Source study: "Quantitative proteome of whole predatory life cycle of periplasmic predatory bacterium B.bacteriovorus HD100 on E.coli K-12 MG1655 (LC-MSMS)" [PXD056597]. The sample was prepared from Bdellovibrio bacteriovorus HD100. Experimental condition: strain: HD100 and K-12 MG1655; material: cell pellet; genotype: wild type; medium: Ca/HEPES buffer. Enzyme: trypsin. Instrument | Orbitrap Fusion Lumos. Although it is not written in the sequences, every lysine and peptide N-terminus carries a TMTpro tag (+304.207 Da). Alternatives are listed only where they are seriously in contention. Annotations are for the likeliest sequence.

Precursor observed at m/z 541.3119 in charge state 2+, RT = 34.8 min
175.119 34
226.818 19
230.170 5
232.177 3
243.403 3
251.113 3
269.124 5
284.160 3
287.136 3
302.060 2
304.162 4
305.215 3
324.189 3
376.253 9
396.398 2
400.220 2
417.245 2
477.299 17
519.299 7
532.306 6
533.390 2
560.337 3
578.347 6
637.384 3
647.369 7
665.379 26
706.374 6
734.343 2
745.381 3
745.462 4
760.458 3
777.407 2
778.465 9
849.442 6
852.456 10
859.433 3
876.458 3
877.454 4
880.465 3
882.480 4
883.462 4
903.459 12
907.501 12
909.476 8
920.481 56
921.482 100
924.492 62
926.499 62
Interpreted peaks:
y1 175.119
y2 304.162
y3 417.245
y6 706.374
b1 376.253
b2 477.299
b3 578.347
b4 665.379
b5 778.465
b6 907.501
y2-NH3 287.136
y3-NH3 400.220
b3-H2O 560.337
b4-H2O 647.369
b5-H2O 760.458
a4 637.384
p-H2O++ 532.306
cleaved tag 305.215
Hits:
- ATTSLER | 99%
PTMs: only the fixed ones | Chemical formula: C39[13C]7H81N11[15N]2O16 | Mass error: -0.7 ppm | Explained intensity: 28% | Cleavages seen: 6 of 6 | Protein match: Uncharacterized protein (Bd2876, Q6MJA5) | Residues: 185-191 | Species: Bdellovibrio bacteriovorus | Precursor neutral mass: 1080.609 Da